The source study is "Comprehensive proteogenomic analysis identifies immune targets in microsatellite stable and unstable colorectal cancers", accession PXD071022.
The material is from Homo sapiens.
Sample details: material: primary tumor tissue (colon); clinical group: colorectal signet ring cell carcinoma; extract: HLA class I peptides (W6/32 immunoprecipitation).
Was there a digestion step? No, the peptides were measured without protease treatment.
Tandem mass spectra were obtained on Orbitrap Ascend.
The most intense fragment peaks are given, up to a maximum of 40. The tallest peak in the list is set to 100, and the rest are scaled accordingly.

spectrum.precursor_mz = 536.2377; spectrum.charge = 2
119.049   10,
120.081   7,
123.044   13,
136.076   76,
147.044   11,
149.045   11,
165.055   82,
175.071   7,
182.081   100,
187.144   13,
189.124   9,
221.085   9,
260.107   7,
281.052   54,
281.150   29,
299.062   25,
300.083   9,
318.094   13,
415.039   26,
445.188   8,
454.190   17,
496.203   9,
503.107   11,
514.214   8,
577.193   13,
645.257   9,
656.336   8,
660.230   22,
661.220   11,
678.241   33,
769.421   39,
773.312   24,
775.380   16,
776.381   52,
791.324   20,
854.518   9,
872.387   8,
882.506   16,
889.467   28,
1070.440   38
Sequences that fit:
* DSDMQTLVY - 99%
PTMs: none | Molecular formula: C45H70N10O18S | Explained intensity: 41% | Protein match: Vacuolar protein sorting-associated protein 51 homolog (VPS51, Q9UID3) | Location: 101-109 | Taxon: Homo sapiens | Residues the ladder does not order: D1-D3, M4-Q5
Identified fragments: y1 = 182.081, imm. Y = 136.076, b6 = 678.241, y2 = 281.150, b7-H2O = 773.312, b6-H2O = 660.230, b7 = 791.324, b3 = 318.094, b5 = 577.193, b6-NH3 = 661.220, b3-H2O = 300.083, b8-H2O = 872.387, internal MQ = 260.107, a2 = 175.071